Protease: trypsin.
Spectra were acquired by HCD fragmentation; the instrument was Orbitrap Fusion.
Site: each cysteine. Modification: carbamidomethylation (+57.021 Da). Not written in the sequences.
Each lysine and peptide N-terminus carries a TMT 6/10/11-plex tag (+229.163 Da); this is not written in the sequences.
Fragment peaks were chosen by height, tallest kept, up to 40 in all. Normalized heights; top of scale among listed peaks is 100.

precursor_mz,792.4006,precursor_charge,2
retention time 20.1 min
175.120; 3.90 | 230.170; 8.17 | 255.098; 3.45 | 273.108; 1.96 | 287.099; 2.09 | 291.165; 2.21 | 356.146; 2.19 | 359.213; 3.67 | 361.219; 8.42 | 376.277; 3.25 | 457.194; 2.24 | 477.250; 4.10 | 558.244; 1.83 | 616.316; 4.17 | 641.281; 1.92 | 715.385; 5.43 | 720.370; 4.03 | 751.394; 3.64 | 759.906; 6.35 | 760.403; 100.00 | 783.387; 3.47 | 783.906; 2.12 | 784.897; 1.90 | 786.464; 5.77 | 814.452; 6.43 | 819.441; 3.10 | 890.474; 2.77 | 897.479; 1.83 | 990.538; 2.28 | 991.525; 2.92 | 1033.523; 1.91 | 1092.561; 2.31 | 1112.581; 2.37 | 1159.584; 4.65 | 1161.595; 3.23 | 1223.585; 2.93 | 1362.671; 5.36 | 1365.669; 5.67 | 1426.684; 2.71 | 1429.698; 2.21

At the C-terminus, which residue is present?
Residue: arginine (R).

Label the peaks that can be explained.
175.120 y1
230.170 intact tag
359.213 b1
361.219 y3
616.316 b3
715.385 b4
760.403 precursor-CH4SO 2+
814.452 b5
1159.584 b8-CH4SO
1161.595 y10-CH4SO
1223.585 b8

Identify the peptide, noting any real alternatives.
1. EQEVVM(+15.99)FDVSR	99%

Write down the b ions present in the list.
b1, b3, b4, b5 and b8.

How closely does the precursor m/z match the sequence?
+0.2 ppm, based on a calculated m/z of 792.4005.

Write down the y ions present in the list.
y1 and y3.